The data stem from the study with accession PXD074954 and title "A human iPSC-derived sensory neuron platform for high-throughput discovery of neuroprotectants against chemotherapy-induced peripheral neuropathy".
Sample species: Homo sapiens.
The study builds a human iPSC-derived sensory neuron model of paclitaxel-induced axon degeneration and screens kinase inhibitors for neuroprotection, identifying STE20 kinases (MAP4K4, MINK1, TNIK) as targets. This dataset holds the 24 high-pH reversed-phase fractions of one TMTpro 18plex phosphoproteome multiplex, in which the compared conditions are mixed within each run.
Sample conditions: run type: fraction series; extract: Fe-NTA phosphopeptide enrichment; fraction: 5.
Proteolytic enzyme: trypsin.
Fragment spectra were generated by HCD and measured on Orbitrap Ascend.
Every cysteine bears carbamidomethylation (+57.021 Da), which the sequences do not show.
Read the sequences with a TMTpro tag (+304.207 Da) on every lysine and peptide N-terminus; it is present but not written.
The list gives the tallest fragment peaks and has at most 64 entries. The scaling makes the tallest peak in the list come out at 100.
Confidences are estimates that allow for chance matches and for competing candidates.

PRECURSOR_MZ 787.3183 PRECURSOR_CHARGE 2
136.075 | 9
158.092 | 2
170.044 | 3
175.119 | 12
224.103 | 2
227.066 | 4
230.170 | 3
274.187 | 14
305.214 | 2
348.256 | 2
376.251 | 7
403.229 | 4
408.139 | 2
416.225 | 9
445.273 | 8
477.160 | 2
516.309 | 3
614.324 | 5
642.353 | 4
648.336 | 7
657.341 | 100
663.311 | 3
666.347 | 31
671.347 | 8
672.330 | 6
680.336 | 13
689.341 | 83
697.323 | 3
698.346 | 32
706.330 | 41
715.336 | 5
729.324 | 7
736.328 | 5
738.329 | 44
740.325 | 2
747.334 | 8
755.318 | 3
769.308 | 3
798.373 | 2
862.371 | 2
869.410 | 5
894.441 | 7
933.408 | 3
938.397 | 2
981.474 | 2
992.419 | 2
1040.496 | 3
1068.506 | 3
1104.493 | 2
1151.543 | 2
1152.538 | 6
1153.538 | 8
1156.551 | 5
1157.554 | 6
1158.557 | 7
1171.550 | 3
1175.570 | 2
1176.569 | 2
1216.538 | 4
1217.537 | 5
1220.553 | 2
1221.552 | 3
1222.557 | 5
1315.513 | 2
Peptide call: AS[+79.9663]AGS[+79.9663]GM[+15.9949]EEVR (almost certain, 99%)
PTMs: phosphorylation on S2, phosphorylation on S5 and oxidation on M7; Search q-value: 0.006; Taxon: Homo sapiens; Residues the ladder does not order: S2-S5, G6-E8
Peak labels: 158.092 y1-NH3, 175.119 y1, 274.187 y2, 305.214 whole tag, 348.256 a1, 376.251 b1, 403.229 y3, 445.273 b2-H3PO4, 516.309 b3-H3PO4, 672.330 y6-CH4SO, 736.328 y6, 738.329 precursor-H3PO4++, 740.325 b5-H3PO4, 755.318 precursor-CH4SO++, 862.371 y8-H3PO4, 933.408 y9-H3PO4